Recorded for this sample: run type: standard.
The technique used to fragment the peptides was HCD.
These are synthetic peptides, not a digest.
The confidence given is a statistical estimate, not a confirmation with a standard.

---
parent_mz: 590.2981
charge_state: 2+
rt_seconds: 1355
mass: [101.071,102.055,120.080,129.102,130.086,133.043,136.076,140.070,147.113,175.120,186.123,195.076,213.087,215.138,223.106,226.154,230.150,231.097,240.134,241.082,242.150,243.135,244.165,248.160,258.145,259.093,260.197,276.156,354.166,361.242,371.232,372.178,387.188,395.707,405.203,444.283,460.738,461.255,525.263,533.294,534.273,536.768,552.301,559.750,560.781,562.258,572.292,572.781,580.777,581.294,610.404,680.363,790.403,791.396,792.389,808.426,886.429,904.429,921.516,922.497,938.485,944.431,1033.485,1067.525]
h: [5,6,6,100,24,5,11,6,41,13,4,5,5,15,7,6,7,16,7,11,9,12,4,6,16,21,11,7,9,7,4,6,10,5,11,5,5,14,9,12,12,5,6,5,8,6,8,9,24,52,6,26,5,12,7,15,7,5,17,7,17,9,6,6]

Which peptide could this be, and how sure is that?
EELQFKEEK
Chance of being right: 99%

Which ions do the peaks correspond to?
y1: 147.113
y2: 276.156
y3: 405.203
y4: 533.294
y5: 680.363
y6: 808.426
y7: 921.516
y7++: 461.255
b2: 259.093
b3: 372.178
b8: 1033.485
y1-H2O: 129.102
y1-NH3: 130.086
y2-H2O: 258.145
y3-H2O: 387.188
y6-H2O: 790.403
y6-NH3: 791.396
y6-H2O++: 395.707
b2-H2O: 241.082
b3-H2O: 354.166
b7-H2O: 886.429
a1: 102.055
a2: 231.097
parent-H2O++: 581.294
int. EL-CO: 215.138
int. LQ: 242.150
int. EL: 243.135
Q immonium: 101.071
F immonium: 120.080